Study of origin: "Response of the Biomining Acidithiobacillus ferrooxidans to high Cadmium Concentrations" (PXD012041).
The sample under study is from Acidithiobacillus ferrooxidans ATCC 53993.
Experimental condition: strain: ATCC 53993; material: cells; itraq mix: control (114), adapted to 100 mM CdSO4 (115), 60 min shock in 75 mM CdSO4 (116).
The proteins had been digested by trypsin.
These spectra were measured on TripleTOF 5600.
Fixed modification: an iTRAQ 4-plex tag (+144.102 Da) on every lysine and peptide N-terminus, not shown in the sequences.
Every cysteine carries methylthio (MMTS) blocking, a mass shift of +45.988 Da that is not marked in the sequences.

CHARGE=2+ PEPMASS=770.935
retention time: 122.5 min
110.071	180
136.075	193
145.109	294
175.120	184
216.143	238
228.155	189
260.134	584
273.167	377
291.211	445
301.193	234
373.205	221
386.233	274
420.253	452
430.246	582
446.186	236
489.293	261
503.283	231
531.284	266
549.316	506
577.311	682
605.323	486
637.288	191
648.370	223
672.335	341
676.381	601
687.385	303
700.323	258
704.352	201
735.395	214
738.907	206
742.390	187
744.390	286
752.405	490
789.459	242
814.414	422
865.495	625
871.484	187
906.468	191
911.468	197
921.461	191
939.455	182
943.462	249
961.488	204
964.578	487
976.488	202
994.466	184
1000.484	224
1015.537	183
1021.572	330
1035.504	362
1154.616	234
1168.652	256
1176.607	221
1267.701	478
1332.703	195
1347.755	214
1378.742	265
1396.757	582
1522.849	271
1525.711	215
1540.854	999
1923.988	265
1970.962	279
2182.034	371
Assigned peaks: {"whole tag": 145.11, "b1": 260.13, "y1": 291.21, "y2": 420.25, "b3": 430.25, "y3-17": 531.28, "a4": 549.32, "b4": 577.31, "b5": 676.38, "y5": 752.41, "b6": 789.46, "y6": 865.50, "y9": 1168.65, "precursor": 1540.85}
Potential peptides:
1. DLGFVIFGQEK	99%
Elemental formula: C67[13C]6H113N15[15N]2O19
Calculated mass: 1539.8541 Da
Intensity explained: 35%
Precursor neutral mass: 1539.855 Da
Stretches of unproven order: F7-Q9